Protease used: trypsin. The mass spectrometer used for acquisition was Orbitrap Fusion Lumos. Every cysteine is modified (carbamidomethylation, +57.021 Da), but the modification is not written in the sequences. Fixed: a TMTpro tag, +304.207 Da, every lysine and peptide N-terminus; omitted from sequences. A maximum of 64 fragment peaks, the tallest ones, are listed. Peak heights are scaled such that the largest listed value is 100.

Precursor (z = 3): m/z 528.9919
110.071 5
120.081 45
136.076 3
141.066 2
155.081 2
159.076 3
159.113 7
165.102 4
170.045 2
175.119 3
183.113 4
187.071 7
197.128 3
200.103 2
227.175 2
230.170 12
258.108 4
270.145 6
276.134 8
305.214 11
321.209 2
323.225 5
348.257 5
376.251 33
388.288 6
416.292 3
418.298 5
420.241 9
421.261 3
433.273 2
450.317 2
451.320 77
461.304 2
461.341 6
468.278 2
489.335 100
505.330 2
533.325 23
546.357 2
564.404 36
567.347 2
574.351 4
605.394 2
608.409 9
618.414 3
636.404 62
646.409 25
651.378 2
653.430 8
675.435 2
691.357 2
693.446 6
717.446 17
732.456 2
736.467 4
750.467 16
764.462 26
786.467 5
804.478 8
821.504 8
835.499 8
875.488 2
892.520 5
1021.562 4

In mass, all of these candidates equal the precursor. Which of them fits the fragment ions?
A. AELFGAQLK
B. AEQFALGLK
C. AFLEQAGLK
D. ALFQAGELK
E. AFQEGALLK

D; ALFQAGELK. Looking at matched b and y ions, we get 4 for A, 4 for B, 5 for C, 12 for D and 5 for E.

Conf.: 99%
Assigned peaks: imm(F) at 120.08 | int GE-CO at 159.08 | int GE at 187.07 | int QA at 200.10 | int AGE at 258.11 | int FQ at 276.13 | cleaved tag at 305.21 | a1 at 348.26 | b1 at 376.25 | y1 at 451.32 | a2 at 461.34 | b2 at 489.34 | y2 at 564.40 | a3 at 608.41 | b3 at 636.40 | y3-H2O at 675.44 | y3 at 693.45 | y4-H2O at 732.46 | a4 at 736.47 | y4 at 750.47 | b4 at 764.46 | y5-NH3 at 804.48 | y5 at 821.50 | b5 at 835.50 | b6-NH3 at 875.49 | b6 at 892.52 | b7 at 1021.56